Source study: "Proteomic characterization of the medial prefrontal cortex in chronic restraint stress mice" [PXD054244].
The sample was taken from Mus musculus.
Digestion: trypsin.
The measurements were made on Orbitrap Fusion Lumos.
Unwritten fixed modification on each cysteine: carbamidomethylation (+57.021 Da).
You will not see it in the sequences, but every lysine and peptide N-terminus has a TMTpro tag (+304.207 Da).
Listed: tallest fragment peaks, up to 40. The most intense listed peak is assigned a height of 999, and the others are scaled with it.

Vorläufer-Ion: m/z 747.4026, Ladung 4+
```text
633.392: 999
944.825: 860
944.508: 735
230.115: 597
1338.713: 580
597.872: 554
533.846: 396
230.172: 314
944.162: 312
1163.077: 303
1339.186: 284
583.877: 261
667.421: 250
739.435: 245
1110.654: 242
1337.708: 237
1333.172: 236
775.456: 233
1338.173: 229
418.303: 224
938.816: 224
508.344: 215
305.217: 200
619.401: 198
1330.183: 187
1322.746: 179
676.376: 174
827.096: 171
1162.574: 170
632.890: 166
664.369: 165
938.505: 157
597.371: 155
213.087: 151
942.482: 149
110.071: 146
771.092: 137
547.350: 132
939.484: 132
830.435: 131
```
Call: LEEVPGGQGRPEAGRPASEAADGK (fairly confident)
Mods: only the fixed ones | Precursor mass error: +1.6 ppm | Explained intensity: 16% | Cleavages seen: 6 of 23 | Observed mass: 2985.581 Da | Residues whose order the peaks leave open: P5-R10, P11-D22, G23-K24
Marked peaks: 305.217 tag ion, 418.303 b1, 508.344 y2, 547.350 b2, 664.369 b10++, 676.376 b3, 771.092 y21+++, 775.456 b4, 827.096 b22+++, 830.435 y14++